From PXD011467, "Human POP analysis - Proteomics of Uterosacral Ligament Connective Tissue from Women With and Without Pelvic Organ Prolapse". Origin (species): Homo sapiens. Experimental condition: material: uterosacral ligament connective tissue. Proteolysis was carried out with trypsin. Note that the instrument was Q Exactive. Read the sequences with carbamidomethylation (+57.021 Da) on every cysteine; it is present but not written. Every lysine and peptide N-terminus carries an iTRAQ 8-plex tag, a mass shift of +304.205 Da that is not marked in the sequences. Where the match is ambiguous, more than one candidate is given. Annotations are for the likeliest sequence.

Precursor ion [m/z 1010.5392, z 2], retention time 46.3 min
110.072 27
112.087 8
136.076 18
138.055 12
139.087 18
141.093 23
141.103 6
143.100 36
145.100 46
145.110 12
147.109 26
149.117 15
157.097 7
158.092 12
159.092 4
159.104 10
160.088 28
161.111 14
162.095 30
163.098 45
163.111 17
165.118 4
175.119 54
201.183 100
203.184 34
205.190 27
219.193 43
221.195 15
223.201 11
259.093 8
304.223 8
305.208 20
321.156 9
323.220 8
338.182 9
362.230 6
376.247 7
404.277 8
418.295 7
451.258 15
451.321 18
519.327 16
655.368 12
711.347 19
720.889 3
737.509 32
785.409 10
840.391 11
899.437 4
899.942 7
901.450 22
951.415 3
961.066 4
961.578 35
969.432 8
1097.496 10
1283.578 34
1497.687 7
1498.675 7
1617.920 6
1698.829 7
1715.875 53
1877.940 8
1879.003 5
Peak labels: 175.119 (y1); 338.182 (y2); 451.258 (y3); 711.347 (y5); 840.391 (y6); 969.432 (y7); 1097.496 (y8); 1283.578 (y9); 737.509 (b1); 655.368 (b5^2); 720.889 (b6^2); 785.409 (b7^2); 158.092 (y1-NH3); 321.156 (y2-NH3); 951.415 (y7-H2O); 112.087 (imm(R-NH3)); 136.076 (imm(Y)); 159.092 (imm(W))
Call: KWQEEMELYR [confident]
Modifications: only the fixed ones
Intensity explained: 24%
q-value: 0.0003
Protein's organism: Homo sapiens
Stretches of unproven order: none